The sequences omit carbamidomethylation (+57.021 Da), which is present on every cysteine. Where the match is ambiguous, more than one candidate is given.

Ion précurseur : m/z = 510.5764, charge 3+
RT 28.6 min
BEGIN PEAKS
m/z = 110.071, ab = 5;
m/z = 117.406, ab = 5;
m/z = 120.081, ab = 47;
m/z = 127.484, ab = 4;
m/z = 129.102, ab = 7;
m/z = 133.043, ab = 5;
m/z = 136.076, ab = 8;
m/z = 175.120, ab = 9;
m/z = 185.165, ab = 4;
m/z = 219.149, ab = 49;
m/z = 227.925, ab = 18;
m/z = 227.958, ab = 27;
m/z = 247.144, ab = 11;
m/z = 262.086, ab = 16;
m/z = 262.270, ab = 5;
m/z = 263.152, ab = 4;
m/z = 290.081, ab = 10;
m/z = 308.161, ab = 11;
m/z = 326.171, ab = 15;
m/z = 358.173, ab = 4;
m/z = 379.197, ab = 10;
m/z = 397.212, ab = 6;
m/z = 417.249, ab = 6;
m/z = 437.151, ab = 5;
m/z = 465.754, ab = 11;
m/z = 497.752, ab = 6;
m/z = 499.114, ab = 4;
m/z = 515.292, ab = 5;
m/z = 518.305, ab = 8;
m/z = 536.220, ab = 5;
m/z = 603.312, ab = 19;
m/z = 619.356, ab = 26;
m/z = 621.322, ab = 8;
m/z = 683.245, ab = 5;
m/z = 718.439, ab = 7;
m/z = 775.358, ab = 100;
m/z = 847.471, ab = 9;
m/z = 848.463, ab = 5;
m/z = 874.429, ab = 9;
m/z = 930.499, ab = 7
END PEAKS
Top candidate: CEFVM(+15.99)EVTNKTR
Estimated confidence: 0.99
Alternatives: nothing close
Chemical formula: C63H104N18O22S2
Backbone bonds with an ion: 7 of 11
Order taken from the database: C1-E2, E6-V7, N9-T11
Assigned peaks: [(175.12, "y1+"), (518.31, "y4+"), (619.36, "y5+"), (847.47, "y7+"), (497.75, "y8++"), (290.08, "b2+"), (437.15, "b3+"), (536.22, "b4+"), (683.25, "b5+"), (930.50, "y8-CH4SO+"), (465.75, "y8-CH4SO++"), (133.04, "a1+"), (262.09, "a2+"), (120.08, "immonium F")]

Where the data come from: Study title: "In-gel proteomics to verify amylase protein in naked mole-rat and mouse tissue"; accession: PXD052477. Organisms in this study: Mus musculus and Heterocephalus glaber. The sample: extract: in-gel tryptic digest. The digesting enzyme was trypsin. Note that the data were acquired on Orbitrap Exploris 480 with HCD fragmentation.